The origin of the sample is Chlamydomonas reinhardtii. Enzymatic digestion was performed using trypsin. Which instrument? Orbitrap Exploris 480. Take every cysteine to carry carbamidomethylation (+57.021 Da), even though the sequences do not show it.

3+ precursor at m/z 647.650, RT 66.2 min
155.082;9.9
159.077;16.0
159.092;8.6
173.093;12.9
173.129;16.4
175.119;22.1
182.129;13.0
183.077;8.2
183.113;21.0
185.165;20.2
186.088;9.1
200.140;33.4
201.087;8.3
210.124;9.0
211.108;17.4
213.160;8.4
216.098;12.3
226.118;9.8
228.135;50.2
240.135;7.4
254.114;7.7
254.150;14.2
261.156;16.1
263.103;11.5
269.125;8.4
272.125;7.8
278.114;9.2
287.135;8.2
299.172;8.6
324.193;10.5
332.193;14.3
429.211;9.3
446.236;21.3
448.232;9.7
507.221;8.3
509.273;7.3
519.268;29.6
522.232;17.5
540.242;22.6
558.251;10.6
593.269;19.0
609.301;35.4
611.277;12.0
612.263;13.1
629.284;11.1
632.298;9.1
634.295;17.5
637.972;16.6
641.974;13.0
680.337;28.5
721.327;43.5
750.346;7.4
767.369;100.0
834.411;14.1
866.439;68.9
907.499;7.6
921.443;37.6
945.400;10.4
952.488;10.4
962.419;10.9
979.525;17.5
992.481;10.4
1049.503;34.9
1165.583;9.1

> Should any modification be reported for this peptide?
Yes. Modification(s): deamidation on N9.

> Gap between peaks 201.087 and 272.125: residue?
Taking the difference yields 71.038, in agreement with alanine (A), residue mass 71.037.

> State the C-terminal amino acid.
K (lysine).

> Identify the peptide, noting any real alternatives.
EAAANTAFN(+0.98)AIVSAYNANK (fairly confident, 95%)

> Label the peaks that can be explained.
767.369 [y7], 866.439 [y8], 609.301 [y5], 680.337 [y6], 540.242 [b6-H2O], 446.236 [y4], 185.165 [int(IV-CO)], 979.525 [y9], 261.156 [y2], 159.077 [int(SA)], 332.193 [y3], 612.263 [b7-NH3], 641.974 [parent-NH3 3+], 173.093 [a2], 216.098 [int(NT)], 611.277 [b7-H2O], 263.103 [int(FN(+0.98))], 629.284 [b7], 962.419 [b10], 558.251 [b6], 945.400 [b10-NH3], 429.211 [y4-NH3], 278.114 [int(YN)], 1165.583 [y11], 186.088 [int(AN)], 213.160 [int(IV)], 269.125 [int(ANT-H2O)], 201.087 [b2], 287.135 [int(ANT)], 183.077 [b2-H2O], 272.125 [b3], 254.114 [b3-H2O], 750.346 [y7-NH3]

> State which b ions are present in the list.
b2, b3, b6, b7 and b10.

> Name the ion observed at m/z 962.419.
Identity of m/z 962.419: b10 - the first 10 residues (EAAANTAFNA), charge 1+.

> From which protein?
Flagellar associated protein (CHLRE_02g081050v5, A0A2K3E0J7), residues 218 to 236.